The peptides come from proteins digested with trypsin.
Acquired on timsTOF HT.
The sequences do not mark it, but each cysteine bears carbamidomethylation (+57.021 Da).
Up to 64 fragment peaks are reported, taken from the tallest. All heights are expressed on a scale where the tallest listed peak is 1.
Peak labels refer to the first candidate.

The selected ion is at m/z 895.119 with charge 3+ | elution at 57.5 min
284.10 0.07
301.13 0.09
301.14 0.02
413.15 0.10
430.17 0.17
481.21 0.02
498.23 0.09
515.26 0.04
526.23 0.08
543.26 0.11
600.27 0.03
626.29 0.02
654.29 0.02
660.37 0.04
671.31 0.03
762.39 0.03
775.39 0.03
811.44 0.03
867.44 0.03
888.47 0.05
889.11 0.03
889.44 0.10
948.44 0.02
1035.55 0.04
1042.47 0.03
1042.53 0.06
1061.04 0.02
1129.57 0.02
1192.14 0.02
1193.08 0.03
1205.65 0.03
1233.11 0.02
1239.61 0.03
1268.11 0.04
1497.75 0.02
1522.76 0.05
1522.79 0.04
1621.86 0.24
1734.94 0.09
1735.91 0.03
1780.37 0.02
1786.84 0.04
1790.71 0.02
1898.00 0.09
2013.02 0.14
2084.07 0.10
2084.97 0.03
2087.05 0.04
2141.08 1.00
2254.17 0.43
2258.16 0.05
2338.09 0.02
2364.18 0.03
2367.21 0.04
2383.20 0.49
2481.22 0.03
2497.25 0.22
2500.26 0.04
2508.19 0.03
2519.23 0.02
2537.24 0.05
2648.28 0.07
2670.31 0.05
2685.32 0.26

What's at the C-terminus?
K (lysine).

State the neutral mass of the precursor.
M = (m/z − 1.00728) × 3 = 2682.335 Da.

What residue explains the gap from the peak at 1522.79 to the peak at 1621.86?
Peak-to-peak difference 99.07; matches valine (V), residue mass 99.07.

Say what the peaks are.
y6	660.37
y7 +D	775.39
y8 +L	888.47
y9 +F	1035.55
y11 +GL	1205.65
y14 +EST	1522.79
y15 +V	1621.86
y15(2+)	811.44
y16 +I	1734.94
y17 +Y	1898.00
y18 +D	2013.02
y19 +A	2084.07
y19(2+)	1042.53
y20 +G	2141.08
y21 +I	2254.17
y22 +E	2383.20
y23 +N	2497.25
b2 +WN	301.13
b3 +E	430.17
b4 +I	543.26
b5 +G	600.27
b6 +A	671.31
b23	2537.24
b2-NH3	284.10
b3-NH3	413.15
b4-NH3	526.23
b6-NH3	654.29
b23-H2O	2519.23
a4	515.26
parent-H2O(3+)	889.11
parent-NH3(3+)	889.44

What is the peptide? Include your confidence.
WNEIGADYIVESTGLFLDKENAAK
Estimated confidence: 99%

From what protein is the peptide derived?
Glyceraldehyde-3-phosphate dehydrogenase (gap, A0A3M7L5I1), residues 86 to 109.